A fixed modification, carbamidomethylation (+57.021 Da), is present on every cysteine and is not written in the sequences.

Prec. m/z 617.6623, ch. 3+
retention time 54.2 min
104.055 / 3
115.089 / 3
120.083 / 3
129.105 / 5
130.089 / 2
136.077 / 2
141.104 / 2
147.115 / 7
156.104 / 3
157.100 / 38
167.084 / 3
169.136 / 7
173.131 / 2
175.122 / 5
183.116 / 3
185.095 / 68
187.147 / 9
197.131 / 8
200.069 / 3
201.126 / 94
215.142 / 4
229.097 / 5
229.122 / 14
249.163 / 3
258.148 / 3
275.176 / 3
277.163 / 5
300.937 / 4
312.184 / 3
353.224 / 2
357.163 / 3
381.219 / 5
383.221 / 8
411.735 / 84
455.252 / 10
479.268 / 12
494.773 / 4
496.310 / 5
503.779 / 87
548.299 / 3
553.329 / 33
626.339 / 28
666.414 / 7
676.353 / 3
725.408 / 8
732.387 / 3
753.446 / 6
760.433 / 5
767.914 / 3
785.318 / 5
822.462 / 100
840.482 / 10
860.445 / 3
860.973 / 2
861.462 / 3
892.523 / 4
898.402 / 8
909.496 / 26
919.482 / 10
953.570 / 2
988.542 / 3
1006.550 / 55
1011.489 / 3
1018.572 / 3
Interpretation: [Carbamyl]-SSVDSHELLSSLGLAHR
Confidence in the match: 85%
Mods: carbamylation on the N-terminus | Matched intensity: 33% | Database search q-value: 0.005 | Order taken from the database: S2-V3, D4-E7
Peaks accounted for:
822.46 → y8-H2O
411.74 → y8-H2O^2+
553.33 → y5
840.48 → y8
898.40 → b8
383.22 → y3
666.41 → y6
753.45 → y7
175.12 → y1
496.31 → y4
785.32 → b7
200.07 → b2-H2O
767.91 → y14^2+
1011.49 → b9
258.15 → int(SLG)
312.18 → y2
860.97 → y16^2+
953.57 → y9

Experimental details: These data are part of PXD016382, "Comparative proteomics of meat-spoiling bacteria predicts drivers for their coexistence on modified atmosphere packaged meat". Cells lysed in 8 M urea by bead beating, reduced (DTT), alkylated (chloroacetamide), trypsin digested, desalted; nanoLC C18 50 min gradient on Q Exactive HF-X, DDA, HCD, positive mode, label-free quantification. Conditions of this sample: material: bacterial cells; medium: meat simulation medium; time: exponential growth phase. Protein digestion was performed with trypsin. Instrument = Q Exactive HF-X; fragmentation = HCD.